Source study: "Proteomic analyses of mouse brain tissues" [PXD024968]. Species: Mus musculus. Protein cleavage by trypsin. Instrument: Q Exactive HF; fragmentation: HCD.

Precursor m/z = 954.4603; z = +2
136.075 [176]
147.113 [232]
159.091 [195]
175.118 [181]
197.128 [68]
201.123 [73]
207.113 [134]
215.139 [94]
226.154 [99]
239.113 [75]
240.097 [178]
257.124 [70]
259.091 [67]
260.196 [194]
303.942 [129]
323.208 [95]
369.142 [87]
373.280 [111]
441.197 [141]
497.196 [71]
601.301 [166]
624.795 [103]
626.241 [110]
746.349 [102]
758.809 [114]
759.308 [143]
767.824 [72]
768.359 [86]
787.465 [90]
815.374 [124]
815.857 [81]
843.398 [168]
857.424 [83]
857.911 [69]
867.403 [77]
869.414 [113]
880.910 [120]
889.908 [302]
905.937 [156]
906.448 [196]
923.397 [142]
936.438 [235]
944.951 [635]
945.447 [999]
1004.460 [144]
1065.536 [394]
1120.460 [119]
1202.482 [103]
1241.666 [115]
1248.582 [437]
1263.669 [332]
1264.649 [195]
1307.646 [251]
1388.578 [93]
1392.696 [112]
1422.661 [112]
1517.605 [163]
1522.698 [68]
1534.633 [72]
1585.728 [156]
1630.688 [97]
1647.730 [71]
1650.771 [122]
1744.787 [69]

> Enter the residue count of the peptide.
A total of 17 residues.

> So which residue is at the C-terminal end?
The residue is arginine (R).

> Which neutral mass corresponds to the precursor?
M = (m/z − 1.00728) × 2 = 1906.906 Da.

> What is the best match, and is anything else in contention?
#1 PPKYDGGQPVTGYLMER - 0.90

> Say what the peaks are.
945.447 p-H2O²⁺, 1065.536 y9, 1307.646 y12, 175.118 y1, 136.075 immonium Y, 843.398 b8, 601.301 b5, 905.937 y16²⁺, 1585.728 y14, 869.414 y7, 1422.661 y13, 323.208 b3, 768.359 y6, 857.424 y15²⁺, 867.403 b16²⁺

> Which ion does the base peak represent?
The peak at m/z 945.447 is the ion p-H2O²⁺, which here means the whole peptide after loss of water.